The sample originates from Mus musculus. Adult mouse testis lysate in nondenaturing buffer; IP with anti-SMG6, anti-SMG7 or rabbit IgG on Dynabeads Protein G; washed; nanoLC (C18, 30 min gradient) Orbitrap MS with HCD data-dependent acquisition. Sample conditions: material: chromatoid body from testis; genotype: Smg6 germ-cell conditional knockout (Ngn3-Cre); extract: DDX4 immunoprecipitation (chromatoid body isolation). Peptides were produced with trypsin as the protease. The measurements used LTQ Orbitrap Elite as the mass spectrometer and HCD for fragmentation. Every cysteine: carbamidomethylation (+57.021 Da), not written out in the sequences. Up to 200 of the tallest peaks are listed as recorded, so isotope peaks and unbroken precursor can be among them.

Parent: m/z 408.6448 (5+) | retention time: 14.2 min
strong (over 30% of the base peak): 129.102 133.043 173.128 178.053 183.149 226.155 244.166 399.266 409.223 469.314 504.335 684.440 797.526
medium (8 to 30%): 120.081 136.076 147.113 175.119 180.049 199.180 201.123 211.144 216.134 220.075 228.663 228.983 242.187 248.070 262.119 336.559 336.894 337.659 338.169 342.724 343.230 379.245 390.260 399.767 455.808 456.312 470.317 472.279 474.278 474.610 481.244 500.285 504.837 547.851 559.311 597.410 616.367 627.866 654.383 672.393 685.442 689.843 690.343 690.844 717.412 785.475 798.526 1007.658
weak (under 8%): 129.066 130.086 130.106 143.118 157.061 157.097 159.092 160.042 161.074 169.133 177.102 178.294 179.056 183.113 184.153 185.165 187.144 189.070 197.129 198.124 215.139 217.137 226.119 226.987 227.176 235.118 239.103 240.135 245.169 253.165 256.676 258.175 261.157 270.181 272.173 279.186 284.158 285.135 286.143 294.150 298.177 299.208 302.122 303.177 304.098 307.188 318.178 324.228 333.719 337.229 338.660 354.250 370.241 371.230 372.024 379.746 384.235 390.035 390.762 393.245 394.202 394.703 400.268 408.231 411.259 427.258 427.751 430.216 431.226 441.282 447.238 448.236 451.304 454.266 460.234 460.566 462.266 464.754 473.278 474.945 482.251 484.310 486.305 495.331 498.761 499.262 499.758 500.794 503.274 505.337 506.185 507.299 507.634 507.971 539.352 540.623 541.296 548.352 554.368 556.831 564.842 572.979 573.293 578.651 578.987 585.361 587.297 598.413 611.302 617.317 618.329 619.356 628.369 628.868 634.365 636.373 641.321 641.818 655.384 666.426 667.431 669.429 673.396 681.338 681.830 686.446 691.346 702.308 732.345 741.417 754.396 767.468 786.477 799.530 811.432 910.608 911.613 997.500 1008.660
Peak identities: 147.113 is y1, 244.166 is y2, 469.314 is y4, 597.410 is y5, 299.208 is y5(2+), 684.440 is y6, 342.724 is y6(2+), 797.526 is y7, 399.266 is y7(2+), 910.608 is y8, 455.808 is y8(2+), 1007.658 is y9, 504.335 is y9(2+), 336.559 is y9(3+), 547.851 is y10(2+), 627.866 is y11(2+), 242.187 is b2, 371.230 is b3, 484.310 is b4, 585.361 is b5, 672.393 is b6, 785.475 is b7, 393.245 is b7(2+), 129.102 is y1-H2O, 130.086 is y1-NH3, 226.155 is y2-H2O, 354.250 is y3-H2O, 451.304 is y4-H2O, 666.426 is y6-H2O, 333.719 is y6-H2O(2+), 390.260 is y7-H2O(2+), 495.331 is y9-H2O(2+), 619.356 is y11-NH3(2+), 654.383 is b6-H2O, 767.468 is b7-H2O, 384.235 is b7-H2O(2+), 343.230 is a3, 298.177 is internal-SPI, 324.228 is internal-PII, 411.259 is internal-SPII, 441.282 is internal-SKPK, 472.279 is internal-KELT, 539.352 is internal-PIISK, 133.043 is imm C(cam), 130.106 is y1-H2O 13C, 245.169 is y2 13C, 336.894 is y9(3+) 13C, 337.229 is y9(3+) 13C2, 390.762 is y7-H2O(2+) 13C, 399.767 is y7(2+) 13C, 400.268 is y7(2+) 13C2, 456.312 is y8(2+) 13C, 470.317 is y4 13C, 473.278 is internal-KELT 13C, 504.837 is y9(2+) 13C, 505.337 is y9(2+) 13C2, 548.352 is y10(2+) 13C, 598.413 is y5 13C, 628.369 is y11(2+) 13C, 628.868 is y11(2+) 13C2, 655.384 is b6-H2O 13C, 667.431 is y6-H2O 13C, 673.396 is b6 13C, 685.442 is y6 13C, 686.446 is y6 13C2, 786.477 is b7 13C, 798.526 is y7 13C, 799.530 is y7 13C2, 911.613 is y8 13C, 1008.660 is y9 13C
First choice: IKELTSICSPIISKPKPK [very strong, 99%]
Mods: only the fixed ones
Calculated monoisotopic mass: 2038.1860 Da
Backbone bonds with an ion: 15 of 17
From protein: Heat shock 70 kDa protein 4 (Hspa4, Q61316)
Taxon: Mus musculus
Observed mass: 2038.188 Da